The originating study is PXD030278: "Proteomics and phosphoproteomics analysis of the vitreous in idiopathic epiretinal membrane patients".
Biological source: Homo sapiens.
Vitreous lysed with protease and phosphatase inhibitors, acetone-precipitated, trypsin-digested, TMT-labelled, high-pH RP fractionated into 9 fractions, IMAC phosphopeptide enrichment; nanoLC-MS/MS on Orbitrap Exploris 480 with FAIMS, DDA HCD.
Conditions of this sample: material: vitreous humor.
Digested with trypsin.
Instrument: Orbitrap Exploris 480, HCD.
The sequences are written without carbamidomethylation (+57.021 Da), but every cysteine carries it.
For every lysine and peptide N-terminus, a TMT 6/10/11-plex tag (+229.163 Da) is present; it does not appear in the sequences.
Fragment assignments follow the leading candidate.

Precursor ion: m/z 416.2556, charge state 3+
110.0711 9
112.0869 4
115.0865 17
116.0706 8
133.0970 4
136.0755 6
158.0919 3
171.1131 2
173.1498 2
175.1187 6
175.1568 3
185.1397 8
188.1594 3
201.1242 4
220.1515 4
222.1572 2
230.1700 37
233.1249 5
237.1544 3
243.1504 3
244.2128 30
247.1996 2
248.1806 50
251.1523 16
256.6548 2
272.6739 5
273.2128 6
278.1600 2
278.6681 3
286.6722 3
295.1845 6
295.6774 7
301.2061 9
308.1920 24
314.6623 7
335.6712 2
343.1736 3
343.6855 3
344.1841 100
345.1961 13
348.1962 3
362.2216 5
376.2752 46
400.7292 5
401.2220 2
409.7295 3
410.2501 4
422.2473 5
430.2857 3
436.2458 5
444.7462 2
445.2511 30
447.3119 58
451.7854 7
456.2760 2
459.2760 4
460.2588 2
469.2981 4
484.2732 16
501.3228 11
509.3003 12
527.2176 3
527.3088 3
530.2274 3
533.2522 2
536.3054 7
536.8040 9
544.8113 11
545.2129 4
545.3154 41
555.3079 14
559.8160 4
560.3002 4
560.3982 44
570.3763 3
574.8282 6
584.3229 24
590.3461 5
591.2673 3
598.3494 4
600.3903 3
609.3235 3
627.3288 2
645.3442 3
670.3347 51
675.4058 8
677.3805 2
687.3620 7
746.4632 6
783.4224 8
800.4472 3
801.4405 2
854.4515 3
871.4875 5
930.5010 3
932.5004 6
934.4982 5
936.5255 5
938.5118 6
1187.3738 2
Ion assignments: [(376.2752, "y1"), (447.3119, "y2"), (560.3982, "y3"), (746.4632, "y5"), (451.7854, "y6++"), (345.1961, "b1"), (251.1523, "b2++"), (286.6722, "b3++"), (687.3620, "b4"), (344.1841, "b4++"), (800.4472, "b5"), (400.7292, "b5++"), (871.4875, "b6"), (436.2458, "b6++"), (430.2857, "y2-NH3"), (484.2732, "b2-NH3"), (555.3079, "b3-NH3"), (278.1600, "b3-NH3++"), (670.3347, "b4-NH3"), (335.6712, "b4-NH3++"), (783.4224, "b5-NH3"), (854.4515, "b6-NH3"), (410.2501, "p-H2O+++"), (343.1736, "internal RAD"), (112.0869, "immonium R-NH3"), (230.1700, "tag ion")]
Assignment: DRADLAK
Assignment confidence: 98%
Mods: only the fixed ones
Monoisotopic mass: 1245.7447 Da
Share of listed intensity explained: 47%
Backbone bonds with an ion: 6 of 6
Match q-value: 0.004
Neutral mass: 1245.745 Da
Order not shown by the fragments: none